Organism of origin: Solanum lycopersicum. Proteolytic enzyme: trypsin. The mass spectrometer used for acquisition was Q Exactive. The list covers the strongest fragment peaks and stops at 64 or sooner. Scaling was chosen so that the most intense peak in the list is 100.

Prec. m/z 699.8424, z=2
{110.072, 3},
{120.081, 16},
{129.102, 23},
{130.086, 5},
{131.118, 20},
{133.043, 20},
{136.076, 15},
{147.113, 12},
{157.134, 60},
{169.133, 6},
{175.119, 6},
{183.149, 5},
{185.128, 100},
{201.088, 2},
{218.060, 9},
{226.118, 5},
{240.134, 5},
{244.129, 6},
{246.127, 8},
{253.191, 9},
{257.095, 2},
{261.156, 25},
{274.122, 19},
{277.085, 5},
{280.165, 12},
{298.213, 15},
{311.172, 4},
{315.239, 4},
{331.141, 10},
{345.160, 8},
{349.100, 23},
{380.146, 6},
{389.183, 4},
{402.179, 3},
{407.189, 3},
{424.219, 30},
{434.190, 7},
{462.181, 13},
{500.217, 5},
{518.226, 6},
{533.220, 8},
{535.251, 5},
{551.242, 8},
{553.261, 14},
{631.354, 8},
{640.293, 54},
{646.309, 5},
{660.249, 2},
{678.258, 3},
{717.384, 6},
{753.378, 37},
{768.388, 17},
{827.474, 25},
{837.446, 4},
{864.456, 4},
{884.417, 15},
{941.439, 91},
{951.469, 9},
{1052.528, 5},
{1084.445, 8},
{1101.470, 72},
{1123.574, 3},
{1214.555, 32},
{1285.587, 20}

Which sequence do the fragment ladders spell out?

A precursor at m/z 699.8424 with charge 2+ means a neutral mass of 1397.670 Da.

Here is the y series, read from the C-terminus and starting from water plus a proton (19.018):
y1 147.113: +128.095 = K
y2 261.156: +114.043 = N
y3 424.219: +163.063 = Y
y4 553.261: +129.042 = E
y5 640.293: +87.032 = S
y6 753.378: +113.085 = L/I
y7 884.417: +131.039 = M
y8 941.439: +57.022 = G
y9 1101.470: +160.031 = C(+57.02)
y10 1214.555: +113.085 = L/I
y11 1285.587: +71.032 = A
What is left from the last y ion to MH+: 113.09 = L/I

With a proton (1.007) as the starting point, the b ladder from the N-terminus reads:
b2 185.128: +184.121 = a gap, perhaps A + L/I
b3 298.213: +113.085 = L/I
b(n) 646.309: +348.096 = a stretch that the mass alone does not identify

Record: peptide IALC[Carbamidomethyl]GMISEYNK, matched; mass 1397.668 Da, calculated. These steps cannot tell L from I.

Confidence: 99%
Labelled peaks: 129.102 y1-H2O | 130.086 y1-NH3 | 133.043 imm C(cam) | 136.076 imm Y | 147.113 y1 | 157.134 a2 | 185.128 b2 | 218.060 int. C[Carbamidomethyl]G | 244.129 y2-NH3 | 246.127 int. LC[Carbamidomethyl]-CO | 261.156 y2 | 274.122 int. LC[Carbamidomethyl] | 298.213 b3 | 331.141 int. LC[Carbamidomethyl]G | 345.160 int. ALC[Carbamidomethyl] | 349.100 int. C[Carbamidomethyl]GM | 380.146 int. SEY | 389.183 int. GMIS | 402.179 int. ALC[Carbamidomethyl]G | 407.189 y3-NH3 | 424.219 y3 | 462.181 int. LC[Carbamidomethyl]GM | 535.251 y4-H2O | 551.242 y9^2+ | 553.261 y4 | 640.293 y5 | 646.309 b6 | 753.378 y6 | 884.417 y7 | 941.439 y8 | 1084.445 y9-NH3 | 1101.470 y9 | 1214.555 y10 | 1285.587 y11